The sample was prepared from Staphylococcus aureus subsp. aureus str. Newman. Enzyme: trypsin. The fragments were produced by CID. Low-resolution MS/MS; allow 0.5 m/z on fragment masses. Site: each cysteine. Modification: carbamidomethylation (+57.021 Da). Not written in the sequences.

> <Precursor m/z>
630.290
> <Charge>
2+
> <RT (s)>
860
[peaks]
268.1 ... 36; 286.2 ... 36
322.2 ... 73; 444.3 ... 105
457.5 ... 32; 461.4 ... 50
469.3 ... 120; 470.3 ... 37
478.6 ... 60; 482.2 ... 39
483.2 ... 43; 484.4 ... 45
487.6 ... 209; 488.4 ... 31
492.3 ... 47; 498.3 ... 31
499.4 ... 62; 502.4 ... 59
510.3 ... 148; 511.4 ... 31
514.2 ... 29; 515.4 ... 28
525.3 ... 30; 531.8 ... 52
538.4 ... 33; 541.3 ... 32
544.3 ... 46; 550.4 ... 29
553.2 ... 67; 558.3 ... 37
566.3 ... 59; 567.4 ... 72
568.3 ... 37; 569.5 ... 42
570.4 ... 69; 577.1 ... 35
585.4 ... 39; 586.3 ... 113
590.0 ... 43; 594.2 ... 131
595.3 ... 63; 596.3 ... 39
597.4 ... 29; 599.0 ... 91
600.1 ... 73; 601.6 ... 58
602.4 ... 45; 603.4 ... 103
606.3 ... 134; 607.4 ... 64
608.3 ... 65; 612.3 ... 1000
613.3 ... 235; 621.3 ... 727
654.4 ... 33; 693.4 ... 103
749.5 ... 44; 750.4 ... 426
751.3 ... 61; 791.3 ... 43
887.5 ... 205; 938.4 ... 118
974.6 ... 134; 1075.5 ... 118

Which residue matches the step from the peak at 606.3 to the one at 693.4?
A gap of 87.1 fits serine (S), residue mass 87.0.

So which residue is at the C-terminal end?
Arginine, R.

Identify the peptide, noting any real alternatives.
GPMSHGSHFHR(+10.01)
Confidence in the match: 0.99

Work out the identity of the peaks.
ion	m/z
y2	322.2
y3	469.3
y4	606.3
y5	693.4
y6	750.4
y7	887.5
y7 2+	444.3
y8	974.6
y8 2+	487.6
b3	286.2
b5	510.3
b6	567.4
b7	654.4
b8	791.3
b9	938.4
b10	1075.5
b3-H2O	268.1
b5-H2O	492.3
precursor-H2O 2+	621.3
y3 13C	470.3
b5 13C	511.4
y4 13C	607.4
y6 13C	751.3

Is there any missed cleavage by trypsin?
No, none.

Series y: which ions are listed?
y2, y3, y4, y5, y6, y7 and y8.